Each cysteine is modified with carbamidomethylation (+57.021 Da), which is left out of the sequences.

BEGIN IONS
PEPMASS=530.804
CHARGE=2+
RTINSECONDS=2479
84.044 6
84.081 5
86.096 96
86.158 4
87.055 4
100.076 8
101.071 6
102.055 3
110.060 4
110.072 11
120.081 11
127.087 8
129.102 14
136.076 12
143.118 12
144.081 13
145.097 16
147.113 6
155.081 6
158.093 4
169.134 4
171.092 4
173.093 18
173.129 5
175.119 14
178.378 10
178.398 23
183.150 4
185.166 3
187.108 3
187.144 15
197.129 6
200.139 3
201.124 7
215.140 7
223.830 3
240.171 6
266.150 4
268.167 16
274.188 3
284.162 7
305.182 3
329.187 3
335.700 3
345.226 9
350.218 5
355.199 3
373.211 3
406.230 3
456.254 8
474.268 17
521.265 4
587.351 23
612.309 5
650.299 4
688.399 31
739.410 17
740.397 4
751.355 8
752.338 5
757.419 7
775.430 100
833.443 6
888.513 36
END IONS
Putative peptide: ATISTLEAVR
Probability: 0.99
Chemical formula: C45H81N13O16 | Intensity explained: 61% | Backbone bonds with an ion: 7 of 9 | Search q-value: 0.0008 | Protein: Protein CREG1 (CREG1, O75629) | Organism: Homo sapiens | Measured neutral mass: 1059.593 Da | Termini: one end was not made by the enzyme | Order not fixed by the main ion series: A1-T2, T5-L6
Ions assigned:
175.119 → y1
274.188 → y2
345.226 → y3
474.268 → y4
688.399 → y6
775.430 → y7
888.513 → y8
173.093 → b2
373.211 → b4
158.093 → y1-17
456.254 → y4-18
335.700 → y6-18(2+)
757.419 → y7-18
155.081 → b2-18
268.167 → b3-18
355.199 → b4-18
145.097 → a2
173.129 → internal IS-28
187.144 → internal TI-28
197.129 → internal TI-18
201.124 → internal IS
215.140 → internal TI
84.044 → imm(E-18)
86.096 → imm(L/I)
102.055 → imm(E)

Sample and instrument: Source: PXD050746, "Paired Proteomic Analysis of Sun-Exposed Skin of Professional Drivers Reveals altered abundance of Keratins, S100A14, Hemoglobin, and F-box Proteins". Sample: Homo sapiens. Facial skin collected by microdermabrasion-like sampling; bead-vortex lysis, RapiGest extraction, reduction, alkylation, trypsin digestion, desalting; nanoLC-MS/MS data-dependent acquisition on Orbitrap Fusion Lumos, label-free XIC quantitation in PatternLab V. Experimental condition: material: facial skin (microdermabrasion sample). For digestion, trypsin was used. Acquisition details: instrument Orbitrap Fusion Lumos, fragmentation HCD.